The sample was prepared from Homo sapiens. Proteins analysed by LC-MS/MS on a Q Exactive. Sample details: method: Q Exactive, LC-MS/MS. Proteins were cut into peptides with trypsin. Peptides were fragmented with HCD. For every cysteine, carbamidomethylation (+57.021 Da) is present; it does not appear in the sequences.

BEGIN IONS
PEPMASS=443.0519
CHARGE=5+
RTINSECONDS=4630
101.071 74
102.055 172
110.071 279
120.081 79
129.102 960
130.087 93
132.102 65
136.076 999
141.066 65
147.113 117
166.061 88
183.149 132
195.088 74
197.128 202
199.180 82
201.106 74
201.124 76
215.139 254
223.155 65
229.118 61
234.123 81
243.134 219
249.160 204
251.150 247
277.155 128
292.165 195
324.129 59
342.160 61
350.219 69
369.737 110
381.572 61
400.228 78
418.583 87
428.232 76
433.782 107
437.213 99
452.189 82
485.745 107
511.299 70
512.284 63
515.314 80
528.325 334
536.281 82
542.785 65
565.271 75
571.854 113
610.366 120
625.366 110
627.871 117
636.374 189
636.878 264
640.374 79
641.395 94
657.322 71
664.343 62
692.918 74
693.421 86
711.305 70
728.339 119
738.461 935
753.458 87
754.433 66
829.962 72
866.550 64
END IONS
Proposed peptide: VLHGEQYLELYKPLPRAGK - 0.99
Mods: none
Chemical formula: C103H163N27O27
Theoretical neutral mass: 2210.2212 Da
Error: +0.9 ppm
Protein: Peroxisomal multifunctional enzyme type 2 (HSD17B4, P51659)
Precursor neutral mass: 2210.223 Da
Order not shown by the fragments: V1-H3, G4-E5, P13-L14, P15-G18
Fragment annotation: 101.071 (imm Q) | 102.055 (imm E) | 110.071 (imm H) | 129.102 (y1-H2O) | 130.087 (y1-NH3) | 136.076 (imm Y) | 147.113 (y1) | 195.088 (internal-HG) | 215.139 (internal-LE-CO) | 223.155 (internal-LH-CO) | 243.134 (internal-LE) | 249.160 (internal-YL-CO) | 251.150 (internal-LH) | 277.155 (internal-YL) | 292.165 (internal-YK) | 324.129 (internal-HGE) | 350.219 (b3) | 369.737 (y7(2+)) | 381.572 (y10(3+)) | 433.782 (y8(2+)) | 437.213 (internal-LHGE) | 452.189 (internal-HGEQ) | 511.299 (y5-NH3) | 515.314 (y9(2+)) | 528.325 (y5) | 536.281 (b5) | 571.854 (y10(2+)) | 627.871 (y11-NH3(2+)) | 636.374 (y11(2+)) | 636.878 (y11(2+) M+1) | 664.343 (b6) | 692.918 (y12(2+)) | 693.421 (y12(2+) M+1) | 738.461 (y7) | 829.962 (y14-NH3(2+)) | 866.550 (y8)